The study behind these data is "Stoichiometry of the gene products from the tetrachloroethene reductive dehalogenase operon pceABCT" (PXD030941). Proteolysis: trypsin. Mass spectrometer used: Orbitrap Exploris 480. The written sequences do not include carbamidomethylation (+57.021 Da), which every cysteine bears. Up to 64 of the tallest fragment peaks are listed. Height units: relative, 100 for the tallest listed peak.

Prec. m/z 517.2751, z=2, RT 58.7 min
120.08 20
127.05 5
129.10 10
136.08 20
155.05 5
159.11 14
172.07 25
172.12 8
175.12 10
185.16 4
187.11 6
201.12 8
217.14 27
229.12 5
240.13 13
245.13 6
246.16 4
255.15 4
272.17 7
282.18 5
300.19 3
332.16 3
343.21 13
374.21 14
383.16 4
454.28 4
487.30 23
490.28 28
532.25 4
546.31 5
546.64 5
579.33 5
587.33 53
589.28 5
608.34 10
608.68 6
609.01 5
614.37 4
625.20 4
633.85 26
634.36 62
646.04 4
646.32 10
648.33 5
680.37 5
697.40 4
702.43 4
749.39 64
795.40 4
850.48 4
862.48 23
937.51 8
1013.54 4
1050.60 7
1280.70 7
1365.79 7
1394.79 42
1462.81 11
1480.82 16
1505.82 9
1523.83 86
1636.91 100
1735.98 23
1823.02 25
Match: GNLDFLQAR
Reliability: 0.99
Modifications: none
Molecular formula: C45H72N14O14
Calculated monoisotopic mass: 1032.5352 Da
Intensity explained: 26%
Backbone bonds with an ion: 7 of 8
Neutral mass: 1032.536 Da
Order not fixed by the main ion series: G1-N2
Annotation:
120.08 20 F immonium
127.05 5 ?
129.10 10 ?
136.08 20 ?
155.05 5 b2-NH3
159.11 14 ?
172.07 25 b2
172.12 8 ?
175.12 10 y1
185.16 4 ?
187.11 6 ?
201.12 8 ?
217.14 27 ?
229.12 5 ?
240.13 13 ?
245.13 6 ?
246.16 4 y2
255.15 4 ?
272.17 7 ?
282.18 5 ?
300.19 3 ?
332.16 3 ?
343.21 13 ?
374.21 14 y3
383.16 4 b4-NH3
454.28 4 ?
487.30 23 y4
490.28 28 ?
532.25 4 ?
546.31 5 ?
546.64 5 ?
579.33 5 ?
587.33 53 ?
589.28 5 ?
608.34 10 ?
608.68 6 ?
609.01 5 ?
614.37 4 ?
625.20 4 ?
633.85 26 ?
634.36 62 y5
646.04 4 ?
646.32 10 ?
648.33 5 ?
680.37 5 ?
697.40 4 ?
702.43 4 ?
749.39 64 y6
795.40 4 ?
850.48 4 ?
862.48 23 y7
937.51 8 ?
1013.54 4 ?
1050.60 7 ?
1280.70 7 ?
1365.79 7 ?
1394.79 42 ?
1462.81 11 ?
1480.82 16 ?
1505.82 9 ?
1523.83 86 ?
1636.91 100 ?
1735.98 23 ?
1823.02 25 ?
Probably co-isolated: MLSVIEKPRPELSPFAPR/4 at m/z 517.54, with b2 245.13, y2 272.17, b3 332.16, y3 343.21, y4 490.28, y5 587.33, y9 1013.54, b11 1280.70, y12 1394.79, b13 1480.82, y13 1523.83, y14 1636.91, y15 1735.98, y16 1823.02